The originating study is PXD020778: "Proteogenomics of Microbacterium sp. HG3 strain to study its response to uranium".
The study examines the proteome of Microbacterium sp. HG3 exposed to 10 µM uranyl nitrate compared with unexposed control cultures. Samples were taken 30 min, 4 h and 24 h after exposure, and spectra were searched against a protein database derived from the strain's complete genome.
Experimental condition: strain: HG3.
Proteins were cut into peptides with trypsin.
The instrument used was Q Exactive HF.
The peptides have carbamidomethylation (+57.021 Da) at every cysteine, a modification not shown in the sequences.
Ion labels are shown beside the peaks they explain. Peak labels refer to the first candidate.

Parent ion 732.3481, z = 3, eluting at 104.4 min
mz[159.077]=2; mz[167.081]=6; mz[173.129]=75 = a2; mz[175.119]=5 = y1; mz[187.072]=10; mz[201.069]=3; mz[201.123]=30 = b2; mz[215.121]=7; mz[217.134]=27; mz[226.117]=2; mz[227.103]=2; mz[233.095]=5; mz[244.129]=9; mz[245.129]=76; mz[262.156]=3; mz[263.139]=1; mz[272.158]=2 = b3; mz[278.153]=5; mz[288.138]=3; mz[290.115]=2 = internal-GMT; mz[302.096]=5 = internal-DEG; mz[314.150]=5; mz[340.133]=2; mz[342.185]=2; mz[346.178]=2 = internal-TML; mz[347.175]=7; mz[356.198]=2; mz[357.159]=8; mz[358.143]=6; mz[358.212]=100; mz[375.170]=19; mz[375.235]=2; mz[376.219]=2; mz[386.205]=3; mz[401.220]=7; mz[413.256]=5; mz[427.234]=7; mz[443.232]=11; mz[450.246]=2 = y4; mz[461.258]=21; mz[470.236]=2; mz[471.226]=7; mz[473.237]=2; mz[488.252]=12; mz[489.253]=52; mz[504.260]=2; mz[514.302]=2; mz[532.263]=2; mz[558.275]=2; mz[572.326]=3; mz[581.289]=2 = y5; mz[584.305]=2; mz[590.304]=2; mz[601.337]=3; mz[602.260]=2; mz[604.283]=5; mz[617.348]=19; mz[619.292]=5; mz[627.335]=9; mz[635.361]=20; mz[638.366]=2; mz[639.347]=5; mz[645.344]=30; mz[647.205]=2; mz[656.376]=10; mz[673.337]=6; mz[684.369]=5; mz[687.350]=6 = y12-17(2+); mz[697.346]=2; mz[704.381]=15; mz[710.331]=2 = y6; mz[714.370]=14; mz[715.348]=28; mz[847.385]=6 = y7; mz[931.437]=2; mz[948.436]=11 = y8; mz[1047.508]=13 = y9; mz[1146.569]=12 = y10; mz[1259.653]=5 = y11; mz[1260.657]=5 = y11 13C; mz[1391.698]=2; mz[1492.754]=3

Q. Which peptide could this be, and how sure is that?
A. SLADEGMTMLVVTHEMGFAR
Confidence in the match: secure

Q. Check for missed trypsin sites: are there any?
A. The peptide contains none.

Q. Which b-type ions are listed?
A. b2 and b3.

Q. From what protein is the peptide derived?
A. Amino acid ABC transporter ATP-binding protein (NMQ05_03680, A0ACD4B802, Microbacterium maritypicum), residues 192 to 211.